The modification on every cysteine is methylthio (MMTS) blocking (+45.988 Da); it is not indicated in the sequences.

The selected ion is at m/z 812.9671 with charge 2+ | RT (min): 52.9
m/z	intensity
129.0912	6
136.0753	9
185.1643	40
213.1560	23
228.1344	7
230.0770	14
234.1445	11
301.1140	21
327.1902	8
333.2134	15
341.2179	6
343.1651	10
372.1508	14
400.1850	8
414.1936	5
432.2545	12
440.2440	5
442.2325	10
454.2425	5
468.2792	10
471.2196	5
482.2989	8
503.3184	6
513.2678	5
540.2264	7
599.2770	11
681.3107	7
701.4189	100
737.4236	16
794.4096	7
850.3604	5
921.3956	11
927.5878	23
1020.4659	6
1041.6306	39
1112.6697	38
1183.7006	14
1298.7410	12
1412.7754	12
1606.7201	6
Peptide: VINDAANILPTAVVSK
How sure: 99%
Formula: C72H125N19O23 | Calculated mass: 1623.9196 Da | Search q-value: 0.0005 | Measured neutral mass: 1623.920 Da | Cleavage: one end was not made by the enzyme
Fragment ions: 701.42 = y7, 185.16 = a2, 1041.63 = y10, 1112.67 = y11, 927.59 = y9, 301.11 = int. NDA, 333.21 = y3, 372.15 = int. NDAA, 1183.70 = y12, 230.08 = int. ND, 1298.74 = y13, 1412.78 = y14, 234.14 = y2, 468.28 = int. PTAVV, 442.23 = b4, 794.41 = b8-17, 228.13 = int. IN, 341.22 = int. NIL, 503.32 = y5, 513.27 = b5

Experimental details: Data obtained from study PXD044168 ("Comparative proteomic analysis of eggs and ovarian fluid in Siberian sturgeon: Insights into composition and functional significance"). This sample is of Acipenser baerii origin. Protease for the digest: trypsin. Acquisition was done on Orbitrap Exploris 480.